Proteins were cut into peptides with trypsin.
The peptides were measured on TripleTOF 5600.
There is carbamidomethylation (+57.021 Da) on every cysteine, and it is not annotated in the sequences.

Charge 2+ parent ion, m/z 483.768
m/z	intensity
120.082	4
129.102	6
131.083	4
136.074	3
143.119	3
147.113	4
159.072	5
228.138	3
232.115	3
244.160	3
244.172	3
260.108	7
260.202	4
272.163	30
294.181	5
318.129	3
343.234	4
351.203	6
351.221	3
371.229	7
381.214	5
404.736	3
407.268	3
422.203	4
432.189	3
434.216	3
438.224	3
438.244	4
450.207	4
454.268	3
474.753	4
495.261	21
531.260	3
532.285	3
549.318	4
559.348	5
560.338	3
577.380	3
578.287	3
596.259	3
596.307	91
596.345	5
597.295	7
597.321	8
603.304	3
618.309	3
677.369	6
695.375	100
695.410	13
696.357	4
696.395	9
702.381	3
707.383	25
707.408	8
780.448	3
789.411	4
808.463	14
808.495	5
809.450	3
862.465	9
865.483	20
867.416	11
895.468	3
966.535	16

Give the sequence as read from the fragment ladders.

In neutral form, the 2+ precursor at m/z 483.768 has a mass of 965.521 Da.

Starting from water plus a proton (19.018), the y series reads from the C-terminus:
y1 147.113: +128.095 = K
y2 294.181: +147.068 = F
y3 351.203: +57.022 = G
y5 495.261: +144.058 = possibly G + S
y6 596.307: +101.046 = T
y7 695.375: +99.068 = V
y8 808.463: +113.088 = L/I
y9 865.483: +57.020 = G
Gap from the last y ion to MH+: 101.05 = T

b ladder, read from the N-terminal end, beginning with a proton (1.007):
b? 272.163: +271.156 = a gap that this step does not resolve
b? 371.229: +99.066 = V

Reading, N- to C-terminus: TGLVT[144.058]GFK (unresolved stretches are given as masses). L = Leu or Ile.

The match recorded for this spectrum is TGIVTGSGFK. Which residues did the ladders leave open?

GS weighs 144.053, for the gap of 144.058.
The peptide's calculated mass is 965.518 Da.

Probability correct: 0.99
Peaks accounted for:
  147.113 y1
  294.181 y2
  351.203 y3
  495.261 y5
  596.307 y6
  695.375 y7
  808.463 y8
  404.736 y8²⁺
  865.483 y9
  272.163 b3
  371.229 b4
  129.102 y1-H2O
  578.287 y6-H2O
  677.369 y7-H2O
  454.268 b5-H2O
  131.083 a2
  343.234 a4
  474.753 prec-H2O²⁺
  966.535 prec
  120.082 imm(F)